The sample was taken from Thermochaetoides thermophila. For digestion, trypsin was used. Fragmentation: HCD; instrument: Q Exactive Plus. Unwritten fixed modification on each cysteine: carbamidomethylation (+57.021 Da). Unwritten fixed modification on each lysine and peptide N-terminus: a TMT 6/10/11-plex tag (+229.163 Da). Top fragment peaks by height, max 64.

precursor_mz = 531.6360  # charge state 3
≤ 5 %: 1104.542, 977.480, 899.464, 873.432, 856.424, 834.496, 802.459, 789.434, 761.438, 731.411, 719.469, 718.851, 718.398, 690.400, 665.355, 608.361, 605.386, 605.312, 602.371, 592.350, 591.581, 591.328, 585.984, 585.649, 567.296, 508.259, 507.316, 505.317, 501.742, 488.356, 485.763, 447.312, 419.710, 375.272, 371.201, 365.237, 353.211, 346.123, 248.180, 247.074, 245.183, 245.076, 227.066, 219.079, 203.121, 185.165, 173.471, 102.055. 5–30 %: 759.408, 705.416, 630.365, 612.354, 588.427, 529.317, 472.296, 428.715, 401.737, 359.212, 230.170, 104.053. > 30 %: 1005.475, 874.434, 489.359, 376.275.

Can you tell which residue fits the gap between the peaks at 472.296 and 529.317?
The spacing comes out at 57.021. That corresponds to glycine (G), residue mass 57.021.

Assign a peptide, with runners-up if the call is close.
EIGTEDMVIK, high

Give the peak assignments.
y2 489.359, b6 874.434, y1 376.275, b7 1005.475, y3 588.427, M immonium 104.053, b4 630.365, cleaved tag 230.170, b5 759.408, b3 529.317, b2 472.296, b1 359.212, b4-H2O 612.354, b8 1104.542, internal-ED 245.076, a7 977.480, y4 719.469, b6-H2O 856.424, internal-ED-H2O 227.066, y5 834.496, E immonium 102.055, internal-DM-CO 219.079, y2^2+ 245.183, internal-DM 247.074, a4 602.371, internal-TED 346.123, a5 731.411
Probable co-eluting peptide: DYPLAPPTMK (3+), giving y2 507.316, b2 508.259, b3 605.312, y3 608.361, y4 705.416, b4 718.398, b5 789.434